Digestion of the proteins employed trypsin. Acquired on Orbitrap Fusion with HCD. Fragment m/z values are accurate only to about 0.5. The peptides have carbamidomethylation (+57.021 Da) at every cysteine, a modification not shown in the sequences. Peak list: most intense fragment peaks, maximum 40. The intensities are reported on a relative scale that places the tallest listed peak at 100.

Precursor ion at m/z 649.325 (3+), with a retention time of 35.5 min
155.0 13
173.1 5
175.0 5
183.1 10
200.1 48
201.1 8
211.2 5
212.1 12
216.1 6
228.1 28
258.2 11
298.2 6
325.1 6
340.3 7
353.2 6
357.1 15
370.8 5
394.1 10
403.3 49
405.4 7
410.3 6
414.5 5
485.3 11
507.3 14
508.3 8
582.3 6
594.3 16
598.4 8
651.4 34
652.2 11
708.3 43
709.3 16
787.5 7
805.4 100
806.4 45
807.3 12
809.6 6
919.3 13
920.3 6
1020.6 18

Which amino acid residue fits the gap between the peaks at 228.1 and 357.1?
The step is 129.0; glutamate (E) has residue mass 129.0 and matches it.

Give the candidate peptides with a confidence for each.
NLEQLGATVTNPGGSGTSSR
Assignment confidence: near certain, 99%
Next best: none found

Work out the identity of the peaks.
805.4 (y9); 403.3 (y9++); 200.1 (a2); 806.4 (y9 isotope); 708.3 (y8); 651.4 (y7); 228.1 (b2); 1020.6 (y11); 709.3 (y8 isotope); 594.3 (y6); 357.1 (b3); 507.3 (y5); 652.2 (y7 isotope); 485.3 (b4); 598.4 (b5); 340.3 (b3-NH3); 787.5 (y9-H2O); 809.6 (b8-H2O); 211.2 (b2-NH3)

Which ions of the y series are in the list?
y5, y6, y7, y8, y9 and y11.